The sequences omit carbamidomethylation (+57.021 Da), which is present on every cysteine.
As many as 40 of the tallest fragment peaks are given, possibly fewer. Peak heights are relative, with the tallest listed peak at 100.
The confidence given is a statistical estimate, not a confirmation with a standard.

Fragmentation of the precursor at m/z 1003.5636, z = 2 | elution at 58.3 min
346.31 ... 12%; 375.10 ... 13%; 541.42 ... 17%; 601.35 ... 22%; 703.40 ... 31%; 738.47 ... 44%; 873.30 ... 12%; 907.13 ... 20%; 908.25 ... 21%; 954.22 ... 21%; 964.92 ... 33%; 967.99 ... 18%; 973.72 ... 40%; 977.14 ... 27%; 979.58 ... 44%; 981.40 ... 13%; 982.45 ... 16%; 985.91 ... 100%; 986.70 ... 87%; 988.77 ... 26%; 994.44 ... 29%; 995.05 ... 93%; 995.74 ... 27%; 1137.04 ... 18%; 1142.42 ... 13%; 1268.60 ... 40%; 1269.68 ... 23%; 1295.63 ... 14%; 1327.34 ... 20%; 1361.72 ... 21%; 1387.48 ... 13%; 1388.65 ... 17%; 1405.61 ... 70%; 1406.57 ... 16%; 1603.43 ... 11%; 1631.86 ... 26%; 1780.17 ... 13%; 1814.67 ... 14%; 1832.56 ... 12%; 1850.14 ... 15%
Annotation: 1405.61: b15 | 738.47: y6 | 1268.60: b14 | 703.40: b15²⁺ | 994.44: prec-H2O²⁺ | 1631.86: b17 | 1269.68: b14 13C | 601.35: y5 | 1388.65: b15-NH3 | 982.45: b11-NH3 | 1406.57: b15 13C | 1850.14: y19 | 981.40: b11-H2O | 375.10: y3 | 873.30: b18²⁺
Call: RAGLGSGLSLSGLVHPELSR
Probability: 90%
Other candidates: nothing close
Modifications: none; Calculated mass: 2005.1069 Da; Cleavages seen: 5 of 19; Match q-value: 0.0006; Taxon: Homo sapiens; Observed mass: 2005.113 Da; Residues the ladder does not order: A2-V14, P16-E17, S19-R20

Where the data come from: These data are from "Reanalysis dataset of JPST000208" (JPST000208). Material from Homo sapiens was analysed. Sample conditions: material: cultured cells; health: colorectal cancer; mixed cell lines: SW480 (non-metastatic) and SW620 (metastatic). Proteins were subjected to digestion with trypsin. Measurements were performed with LTQ Orbitrap Velos as the instrument. Fragments were measured at unit resolution, so match them within 0.5 m/z.